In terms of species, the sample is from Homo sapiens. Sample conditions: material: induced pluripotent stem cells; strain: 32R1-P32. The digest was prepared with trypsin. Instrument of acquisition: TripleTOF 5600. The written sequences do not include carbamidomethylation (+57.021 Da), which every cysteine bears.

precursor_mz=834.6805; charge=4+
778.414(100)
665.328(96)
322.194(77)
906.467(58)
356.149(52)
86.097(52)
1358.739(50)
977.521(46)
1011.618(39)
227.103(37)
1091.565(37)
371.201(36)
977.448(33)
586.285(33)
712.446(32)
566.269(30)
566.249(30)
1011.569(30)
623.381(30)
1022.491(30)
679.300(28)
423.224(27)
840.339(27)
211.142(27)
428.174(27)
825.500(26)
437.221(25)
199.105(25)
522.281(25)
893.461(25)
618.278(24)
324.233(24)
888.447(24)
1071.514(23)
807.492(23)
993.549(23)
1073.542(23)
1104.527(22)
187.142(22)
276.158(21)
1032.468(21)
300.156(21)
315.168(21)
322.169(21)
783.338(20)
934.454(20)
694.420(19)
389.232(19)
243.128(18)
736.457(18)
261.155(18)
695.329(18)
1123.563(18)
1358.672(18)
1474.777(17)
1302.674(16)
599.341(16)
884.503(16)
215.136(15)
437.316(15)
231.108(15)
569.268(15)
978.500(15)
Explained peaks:
| m/z | ion |
|---|---|
| 322.194 | y2 |
| 437.221 | y3 |
| 566.249 | y4 |
| 665.328 | y5 |
| 778.414 | y6 |
| 906.467 | y7 |
| 977.521 | y8 |
| 1091.565 | y9 |
| 1358.739 | y12 |
| 893.461 | y16²⁺ |
| 1022.491 | y18²⁺ |
| 712.446 | b6 |
| 1011.569 | b9 |
| 888.447 | y7-H2O |
| 1073.542 | y9-H2O |
| 371.201 | b3-H2O |
| 694.420 | b6-H2O |
| 300.156 | internal IGE |
| 324.233 | internal PLL |
| 356.149 | internal PEE |
| 437.316 | internal PLLI |
| 623.381 | internal PLLIGE |
| 86.097 | immonium L/I |
Possible sequences:
1. FLQPLLIGELAPEEPSQDGPLNAQLVEDFR | probable
PTMs: none | Monoisotopic mass: 3334.7085 Da | Mass error: -4.7 ppm | Intensity explained: 51% | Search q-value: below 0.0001 | Observed mass: 3334.693 Da | Order not shown by the fragments: F1-L6, I7-E9, L10-P12, P15-D18, G19-L21, F29-R30